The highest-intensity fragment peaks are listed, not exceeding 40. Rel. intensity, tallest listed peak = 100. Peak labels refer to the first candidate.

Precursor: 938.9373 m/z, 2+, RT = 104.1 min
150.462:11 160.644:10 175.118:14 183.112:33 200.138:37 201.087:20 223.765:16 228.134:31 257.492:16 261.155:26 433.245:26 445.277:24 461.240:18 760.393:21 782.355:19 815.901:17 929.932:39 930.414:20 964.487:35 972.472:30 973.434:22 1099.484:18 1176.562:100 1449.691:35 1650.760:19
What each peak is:
261.155,y3 +GGK
445.277,y5 +AL
760.393,y7 +WE
964.487,y9 +GF
1176.562,y11 +PD
228.134,b2 +QV
1099.484,b11-18
200.138,a2
929.932,parent-18^2+
930.414,parent-17^2+
201.087,int. AE
Proposed peptide: QVAEGSEPDGFWEALGGK (highly likely)
Formula: C83H121N21O29
Bonds covered: 6 of 17
Observed mass: 1875.860 Da
Specificity: one end was not made by the enzyme
Order not fixed by the main ion series: Q1-V2, A3-E7, P8-D9, G10-F11, W12-E13, A14-L15, G16-K18

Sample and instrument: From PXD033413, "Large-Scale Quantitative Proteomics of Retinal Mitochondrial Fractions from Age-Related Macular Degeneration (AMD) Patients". This sample is of Homo sapiens origin. Sample conditions: material: retinal pigment epithelium, organelle-enriched fraction; clinical group: no AMD (Minnesota Grading System stage 1). Digestion enzyme: trypsin. The instrument used was Orbitrap Fusion Lumos.